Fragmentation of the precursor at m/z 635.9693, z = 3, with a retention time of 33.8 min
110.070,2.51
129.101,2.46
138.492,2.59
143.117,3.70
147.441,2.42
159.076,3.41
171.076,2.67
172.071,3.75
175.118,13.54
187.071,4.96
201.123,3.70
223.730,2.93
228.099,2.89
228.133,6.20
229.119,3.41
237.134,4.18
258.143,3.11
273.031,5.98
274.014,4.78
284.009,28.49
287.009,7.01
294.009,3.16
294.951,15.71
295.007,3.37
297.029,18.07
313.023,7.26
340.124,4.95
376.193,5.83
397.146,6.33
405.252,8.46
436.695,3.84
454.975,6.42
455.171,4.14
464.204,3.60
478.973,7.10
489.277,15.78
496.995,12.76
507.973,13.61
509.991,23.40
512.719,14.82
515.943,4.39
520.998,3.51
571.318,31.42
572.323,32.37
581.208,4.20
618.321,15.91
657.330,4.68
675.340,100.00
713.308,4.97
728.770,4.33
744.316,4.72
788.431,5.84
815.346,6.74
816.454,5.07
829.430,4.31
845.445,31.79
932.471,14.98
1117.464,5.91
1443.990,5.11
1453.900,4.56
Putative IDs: {"GNEKEDAAGTSGLGELNSR as its M+1 isotope": 0.90}
Share of listed intensity explained: 41%
Bond coverage: 12 of 18
Species: Homo sapiens
Precursor neutral mass: 1904.886 Da (M+1 peak)
Order not fixed by the main ion series: G1-N2, E3-A7, N17-S18
Marked peaks: [(175.118, "y1"), (376.193, "y3"), (489.277, "y4"), (618.321, "y5"), (675.340, "y6"), (788.431, "y7"), (845.445, "y8"), (932.471, "y9"), (172.071, "b2"), (744.316, "b7"), (815.346, "b8"), (436.695, "b9(2+)"), (1117.464, "b12"), (657.330, "y6-18"), (228.133, "int(GLG)"), (258.143, "int(SGL)")]

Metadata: The sample under study is from Homo sapiens. The digest was prepared with trypsin. The spectra were recorded with HCD fragmentation.